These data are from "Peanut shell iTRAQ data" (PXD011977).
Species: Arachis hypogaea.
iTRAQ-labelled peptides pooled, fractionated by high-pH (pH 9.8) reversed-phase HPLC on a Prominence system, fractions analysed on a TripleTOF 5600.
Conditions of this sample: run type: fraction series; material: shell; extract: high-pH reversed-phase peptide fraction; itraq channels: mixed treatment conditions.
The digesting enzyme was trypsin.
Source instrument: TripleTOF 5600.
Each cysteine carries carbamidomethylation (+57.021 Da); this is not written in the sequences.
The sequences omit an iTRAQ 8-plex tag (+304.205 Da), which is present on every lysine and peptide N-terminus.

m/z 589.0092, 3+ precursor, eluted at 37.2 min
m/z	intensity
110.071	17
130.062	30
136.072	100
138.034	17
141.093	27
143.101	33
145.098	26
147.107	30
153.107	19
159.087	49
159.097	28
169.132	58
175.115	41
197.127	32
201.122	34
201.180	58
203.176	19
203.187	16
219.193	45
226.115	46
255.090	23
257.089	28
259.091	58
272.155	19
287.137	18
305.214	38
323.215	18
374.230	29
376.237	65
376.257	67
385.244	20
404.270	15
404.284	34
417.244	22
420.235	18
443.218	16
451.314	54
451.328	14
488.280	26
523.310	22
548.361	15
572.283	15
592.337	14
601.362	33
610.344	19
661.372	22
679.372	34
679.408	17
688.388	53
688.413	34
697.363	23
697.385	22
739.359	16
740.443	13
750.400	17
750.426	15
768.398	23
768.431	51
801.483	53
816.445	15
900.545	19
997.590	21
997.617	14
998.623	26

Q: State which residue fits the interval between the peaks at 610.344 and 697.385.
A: Between the peaks lies a gap of 87.041, matching serine (S), for which the residue mass is 87.032.

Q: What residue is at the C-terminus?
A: Arginine, symbol R.

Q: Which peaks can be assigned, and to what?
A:
* 175.115 = y1 +R
* 417.244 = y3 +IE
* 488.280 = y4 +A
* 601.362 = y5 +L
* 688.388 = y6 +S
* 801.483 = y7 +I
* 900.545 = y8 +V
* 997.617 = y9 +P
* 376.257 = b1 +A
* 523.310 = b2 +F
* 610.344 = b3 +S
* 697.385 = b4 +S
* 768.431 = b5 +A
* 287.137 = y2-17
* 592.337 = b3-18
* 679.372 = b4-18
* 750.400 = b5-18
* 385.244 = int(ISLA)

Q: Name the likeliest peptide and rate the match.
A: AFSSAPVISLAIER
Confidence in the match: 99%

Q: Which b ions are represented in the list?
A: b1, b2, b3, b4 and b5.

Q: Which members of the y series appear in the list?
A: y1, y3, y4, y5, y6, y7, y8 and y9.

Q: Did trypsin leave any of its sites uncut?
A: No missed cleavages.

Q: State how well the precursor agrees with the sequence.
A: A theoretical m/z of 589.0102 puts the error at -1.7 ppm.